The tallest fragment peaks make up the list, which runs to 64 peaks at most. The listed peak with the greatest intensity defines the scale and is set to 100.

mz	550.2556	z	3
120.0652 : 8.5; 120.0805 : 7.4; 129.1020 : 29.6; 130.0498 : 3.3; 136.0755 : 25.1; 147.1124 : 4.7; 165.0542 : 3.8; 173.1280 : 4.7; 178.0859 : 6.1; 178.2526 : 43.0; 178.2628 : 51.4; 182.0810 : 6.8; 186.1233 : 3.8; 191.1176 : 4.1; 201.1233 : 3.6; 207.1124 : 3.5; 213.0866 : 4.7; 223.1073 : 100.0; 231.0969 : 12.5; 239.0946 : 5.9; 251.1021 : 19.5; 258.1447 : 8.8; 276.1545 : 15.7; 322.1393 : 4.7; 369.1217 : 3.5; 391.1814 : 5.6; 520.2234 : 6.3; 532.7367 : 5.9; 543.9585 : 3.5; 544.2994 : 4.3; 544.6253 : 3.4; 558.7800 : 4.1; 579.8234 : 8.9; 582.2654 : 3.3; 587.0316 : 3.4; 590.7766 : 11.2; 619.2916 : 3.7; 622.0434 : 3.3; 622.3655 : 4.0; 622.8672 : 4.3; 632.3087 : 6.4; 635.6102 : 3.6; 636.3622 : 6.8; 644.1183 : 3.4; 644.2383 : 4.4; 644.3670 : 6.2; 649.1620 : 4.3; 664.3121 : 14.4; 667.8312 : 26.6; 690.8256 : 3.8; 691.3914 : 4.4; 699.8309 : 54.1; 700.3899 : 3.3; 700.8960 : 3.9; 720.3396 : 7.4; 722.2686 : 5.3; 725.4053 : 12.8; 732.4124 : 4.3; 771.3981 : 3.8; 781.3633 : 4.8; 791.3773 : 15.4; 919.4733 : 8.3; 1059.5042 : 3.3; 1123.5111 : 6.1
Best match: SYAFNM(+15.99)KATVEDEK
Estimated probability: 99%
Other possibilities: none
PTMs: oxidation on M6
Theoretical neutral mass: 1647.7450 Da
Matched intensity: 59%
Bonds covered: 12 of 13
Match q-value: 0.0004
Source protein: Heat shock cognate 71 kDa protein (HSPA8, P11142)
Species: Homo sapiens
Residues the ladder does not order: N5-M6
Marked peaks: 223.1073 a2, 699.8309 y12++, 129.1020 y1-H2O, 667.8312 y12-CH4SO++, 136.0755 Imm-Y, 251.1021 b2, 276.1545 y2, 791.3773 y7, 664.3121 y11++, 590.7766 y10++, 258.1447 y2-H2O, 919.4733 y8, 720.3396 y6, 120.0805 Imm-F, 632.3087 y11-CH4SO++, 520.2234 y4, 391.1814 y3, 781.3633 y13++, 173.1280 int(TV-CO), 322.1393 b3, 147.1124 y1, 558.7800 y10-CH4SO++, 690.8256 y12-H2O++, 619.2916 y5, 201.1233 int(TV), 582.2654 y10-NH3++

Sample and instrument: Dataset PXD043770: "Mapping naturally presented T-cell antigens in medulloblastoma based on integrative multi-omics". The sample under study is from Homo sapiens. Conditions of this sample: material: brain tumor tissue; clinical group: medulloblastoma; extract: HLA class II immunoprecipitation (Tü39 and L243). The peptides were measured without protease digestion. Instrument used: Orbitrap Fusion Lumos. Fragmentation used: HCD.